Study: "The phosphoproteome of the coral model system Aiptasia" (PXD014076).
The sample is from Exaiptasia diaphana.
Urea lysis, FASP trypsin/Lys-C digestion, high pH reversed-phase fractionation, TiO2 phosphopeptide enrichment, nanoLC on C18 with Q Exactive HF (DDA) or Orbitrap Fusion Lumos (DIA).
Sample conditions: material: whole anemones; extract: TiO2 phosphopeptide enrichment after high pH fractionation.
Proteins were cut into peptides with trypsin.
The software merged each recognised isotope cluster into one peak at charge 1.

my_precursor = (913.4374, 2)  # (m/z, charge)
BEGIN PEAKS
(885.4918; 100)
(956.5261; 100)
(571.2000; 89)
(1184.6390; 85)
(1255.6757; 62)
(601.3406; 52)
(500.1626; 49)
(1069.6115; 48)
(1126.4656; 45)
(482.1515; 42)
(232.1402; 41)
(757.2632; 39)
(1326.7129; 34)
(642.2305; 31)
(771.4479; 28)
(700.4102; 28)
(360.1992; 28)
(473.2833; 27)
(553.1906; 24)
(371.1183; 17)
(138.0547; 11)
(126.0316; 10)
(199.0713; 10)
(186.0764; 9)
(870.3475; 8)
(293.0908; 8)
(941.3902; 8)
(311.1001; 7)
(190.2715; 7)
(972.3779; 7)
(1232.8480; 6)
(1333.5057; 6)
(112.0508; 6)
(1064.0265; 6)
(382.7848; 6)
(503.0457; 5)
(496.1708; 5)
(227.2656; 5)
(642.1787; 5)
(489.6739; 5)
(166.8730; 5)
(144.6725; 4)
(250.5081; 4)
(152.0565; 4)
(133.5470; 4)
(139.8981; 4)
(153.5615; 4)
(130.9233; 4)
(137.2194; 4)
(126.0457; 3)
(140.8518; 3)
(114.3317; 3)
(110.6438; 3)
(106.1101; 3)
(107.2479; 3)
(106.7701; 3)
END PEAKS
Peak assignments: 232.14 y2; 360.20 y3; 371.12 b4; 473.28 y4; 482.15 b5-H2O; 500.16 b5; 553.19 b6-H2O; 571.20 b6; 601.34 y5; 642.23 b7; 700.41 y6; 757.26 b8; 771.45 y7; 870.35 b9; 885.49 y8; 941.39 b10; 956.53 y9; 1069.61 y10; 1126.47 b12; 1184.64 y11; 1255.68 y12; 1326.71 y13
Proposed sequence: [-17.0265]-QGDSEAADLANAVQLQGR (99%)
Elemental formula: C74H120N24O30; Calculated mass: 1824.8602 Da; Precursor error: +0.0 ppm; Backbone bonds with an ion: 13 of 17; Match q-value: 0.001; Source protein: 60S ribosomal protein L13 (A0A913WS51); Precursor neutral mass: 1824.860 Da